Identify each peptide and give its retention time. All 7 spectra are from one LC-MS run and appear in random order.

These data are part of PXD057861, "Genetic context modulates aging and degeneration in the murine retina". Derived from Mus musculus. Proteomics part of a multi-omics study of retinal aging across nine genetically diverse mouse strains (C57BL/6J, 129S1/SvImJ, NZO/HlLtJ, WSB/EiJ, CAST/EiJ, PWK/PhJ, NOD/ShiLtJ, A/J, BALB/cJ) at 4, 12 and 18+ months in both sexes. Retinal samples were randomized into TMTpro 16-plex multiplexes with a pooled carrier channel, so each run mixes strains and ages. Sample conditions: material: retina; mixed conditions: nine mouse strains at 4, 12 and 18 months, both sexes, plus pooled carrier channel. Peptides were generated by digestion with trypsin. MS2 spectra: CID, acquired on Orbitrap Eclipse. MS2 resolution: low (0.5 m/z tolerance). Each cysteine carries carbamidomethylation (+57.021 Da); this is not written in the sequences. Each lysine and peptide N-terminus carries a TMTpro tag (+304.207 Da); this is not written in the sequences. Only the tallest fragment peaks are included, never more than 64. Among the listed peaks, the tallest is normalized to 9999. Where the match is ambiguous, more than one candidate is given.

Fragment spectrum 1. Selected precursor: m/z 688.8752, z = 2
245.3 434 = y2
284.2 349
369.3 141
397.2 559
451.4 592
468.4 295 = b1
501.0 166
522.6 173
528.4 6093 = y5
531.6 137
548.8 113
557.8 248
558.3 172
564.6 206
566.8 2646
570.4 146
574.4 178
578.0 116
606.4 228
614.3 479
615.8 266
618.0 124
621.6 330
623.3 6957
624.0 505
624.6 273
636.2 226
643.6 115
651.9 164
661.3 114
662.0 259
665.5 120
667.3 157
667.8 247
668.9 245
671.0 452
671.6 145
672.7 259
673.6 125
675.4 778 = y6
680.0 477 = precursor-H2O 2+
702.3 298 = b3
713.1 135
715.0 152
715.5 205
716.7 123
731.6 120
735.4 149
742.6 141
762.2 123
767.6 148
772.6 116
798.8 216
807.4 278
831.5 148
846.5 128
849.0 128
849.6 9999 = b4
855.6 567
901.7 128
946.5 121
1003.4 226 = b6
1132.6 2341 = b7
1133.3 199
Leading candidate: YFSFPGELL [confident, 99%]
Elution time: 146.0 minutes

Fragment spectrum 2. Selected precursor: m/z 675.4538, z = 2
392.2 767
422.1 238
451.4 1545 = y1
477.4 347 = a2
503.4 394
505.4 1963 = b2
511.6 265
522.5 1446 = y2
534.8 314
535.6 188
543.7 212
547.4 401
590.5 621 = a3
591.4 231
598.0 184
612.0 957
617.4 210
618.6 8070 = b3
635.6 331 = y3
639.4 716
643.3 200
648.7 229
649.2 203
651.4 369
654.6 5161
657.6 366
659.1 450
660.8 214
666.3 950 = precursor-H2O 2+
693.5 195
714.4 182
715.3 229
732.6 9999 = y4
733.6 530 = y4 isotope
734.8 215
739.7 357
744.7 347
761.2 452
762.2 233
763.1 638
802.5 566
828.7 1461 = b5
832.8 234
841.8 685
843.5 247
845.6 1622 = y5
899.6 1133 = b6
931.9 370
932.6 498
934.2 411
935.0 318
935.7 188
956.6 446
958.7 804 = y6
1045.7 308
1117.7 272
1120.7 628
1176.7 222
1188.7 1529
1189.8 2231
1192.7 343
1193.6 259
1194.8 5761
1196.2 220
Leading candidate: SLLPIAK [confident, 99%]
Elution time: 89.0 minutes

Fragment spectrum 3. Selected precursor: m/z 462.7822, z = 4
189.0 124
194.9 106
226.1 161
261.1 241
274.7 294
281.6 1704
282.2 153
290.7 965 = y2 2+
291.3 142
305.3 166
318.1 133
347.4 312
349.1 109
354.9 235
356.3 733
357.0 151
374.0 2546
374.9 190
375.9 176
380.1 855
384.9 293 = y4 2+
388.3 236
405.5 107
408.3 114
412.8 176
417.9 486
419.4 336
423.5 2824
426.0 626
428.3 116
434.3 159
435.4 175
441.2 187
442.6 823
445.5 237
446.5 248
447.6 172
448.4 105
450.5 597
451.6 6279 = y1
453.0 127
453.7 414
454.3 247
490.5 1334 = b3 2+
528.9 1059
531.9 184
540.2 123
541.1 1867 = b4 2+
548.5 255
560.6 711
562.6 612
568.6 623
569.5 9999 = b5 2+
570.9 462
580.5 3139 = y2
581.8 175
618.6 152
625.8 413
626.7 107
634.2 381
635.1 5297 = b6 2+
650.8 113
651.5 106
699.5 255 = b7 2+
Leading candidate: LKETGMEK [confident, 99%]
Elution time: 55.8 minutes

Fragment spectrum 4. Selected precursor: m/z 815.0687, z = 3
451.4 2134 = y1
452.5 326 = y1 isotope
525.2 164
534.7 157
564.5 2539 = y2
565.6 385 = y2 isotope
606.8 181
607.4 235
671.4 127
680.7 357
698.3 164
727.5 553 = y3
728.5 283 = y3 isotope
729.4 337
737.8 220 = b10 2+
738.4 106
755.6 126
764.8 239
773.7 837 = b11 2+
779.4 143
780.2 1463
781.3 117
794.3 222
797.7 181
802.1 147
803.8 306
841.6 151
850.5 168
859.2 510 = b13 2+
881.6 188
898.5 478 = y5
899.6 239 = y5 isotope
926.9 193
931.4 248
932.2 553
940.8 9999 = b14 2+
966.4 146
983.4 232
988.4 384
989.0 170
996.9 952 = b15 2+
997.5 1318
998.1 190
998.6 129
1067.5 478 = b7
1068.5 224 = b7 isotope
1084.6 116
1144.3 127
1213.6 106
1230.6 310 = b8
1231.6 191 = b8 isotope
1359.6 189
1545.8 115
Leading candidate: DYDGPNTYEDAGNYIK [confident, 99%]
Elution time: 80.0 minutes

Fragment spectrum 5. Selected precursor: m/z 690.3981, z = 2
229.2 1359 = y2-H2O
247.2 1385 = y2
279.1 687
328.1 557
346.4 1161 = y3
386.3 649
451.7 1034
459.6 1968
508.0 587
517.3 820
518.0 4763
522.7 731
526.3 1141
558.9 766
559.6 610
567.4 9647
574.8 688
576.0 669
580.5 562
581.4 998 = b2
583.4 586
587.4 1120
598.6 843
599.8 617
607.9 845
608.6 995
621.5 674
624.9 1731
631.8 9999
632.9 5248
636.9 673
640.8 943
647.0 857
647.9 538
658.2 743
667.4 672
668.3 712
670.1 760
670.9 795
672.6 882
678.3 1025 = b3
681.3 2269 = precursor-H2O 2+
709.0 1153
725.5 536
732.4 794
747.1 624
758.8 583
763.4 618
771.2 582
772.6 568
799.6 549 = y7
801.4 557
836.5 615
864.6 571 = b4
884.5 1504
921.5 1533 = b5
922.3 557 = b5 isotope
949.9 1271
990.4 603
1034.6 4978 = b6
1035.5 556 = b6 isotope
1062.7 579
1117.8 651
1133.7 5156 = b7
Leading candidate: LYPWGIVEV [confident, 99%]
Elution time: 144.7 minutes

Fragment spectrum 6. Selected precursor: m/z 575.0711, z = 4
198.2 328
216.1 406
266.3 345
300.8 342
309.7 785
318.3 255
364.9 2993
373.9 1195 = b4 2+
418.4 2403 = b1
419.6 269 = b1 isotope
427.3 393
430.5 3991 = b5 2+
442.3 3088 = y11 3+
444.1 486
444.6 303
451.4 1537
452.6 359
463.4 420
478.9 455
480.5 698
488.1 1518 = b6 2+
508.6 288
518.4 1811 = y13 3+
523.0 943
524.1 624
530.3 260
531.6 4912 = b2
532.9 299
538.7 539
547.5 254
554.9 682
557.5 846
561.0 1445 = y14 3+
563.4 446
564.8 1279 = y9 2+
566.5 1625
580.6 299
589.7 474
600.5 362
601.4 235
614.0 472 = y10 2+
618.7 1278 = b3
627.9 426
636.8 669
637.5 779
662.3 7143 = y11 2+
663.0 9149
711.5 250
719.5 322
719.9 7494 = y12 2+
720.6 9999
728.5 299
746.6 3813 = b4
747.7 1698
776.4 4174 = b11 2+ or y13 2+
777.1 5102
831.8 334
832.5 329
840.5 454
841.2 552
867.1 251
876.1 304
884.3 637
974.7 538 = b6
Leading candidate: IISQLDPVNEHMLNTIR [confident, 99%]
Elution time: 98.5 minutes

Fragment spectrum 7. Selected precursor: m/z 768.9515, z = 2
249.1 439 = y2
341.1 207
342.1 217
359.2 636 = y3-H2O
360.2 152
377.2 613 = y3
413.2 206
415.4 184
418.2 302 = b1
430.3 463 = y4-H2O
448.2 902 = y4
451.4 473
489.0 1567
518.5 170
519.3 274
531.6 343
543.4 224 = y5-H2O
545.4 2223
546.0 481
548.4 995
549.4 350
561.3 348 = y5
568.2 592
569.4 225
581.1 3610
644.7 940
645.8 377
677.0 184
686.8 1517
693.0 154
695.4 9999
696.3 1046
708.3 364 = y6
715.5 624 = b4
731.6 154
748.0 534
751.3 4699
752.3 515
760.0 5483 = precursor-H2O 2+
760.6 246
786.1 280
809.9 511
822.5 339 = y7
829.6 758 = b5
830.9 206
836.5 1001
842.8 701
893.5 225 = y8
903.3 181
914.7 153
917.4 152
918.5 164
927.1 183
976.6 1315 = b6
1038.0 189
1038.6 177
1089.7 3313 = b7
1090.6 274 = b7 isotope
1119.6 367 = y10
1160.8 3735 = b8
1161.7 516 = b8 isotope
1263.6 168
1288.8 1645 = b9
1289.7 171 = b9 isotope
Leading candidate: ILLANFLAQTE [confident, 99%]
Elution time: 149.0 minutes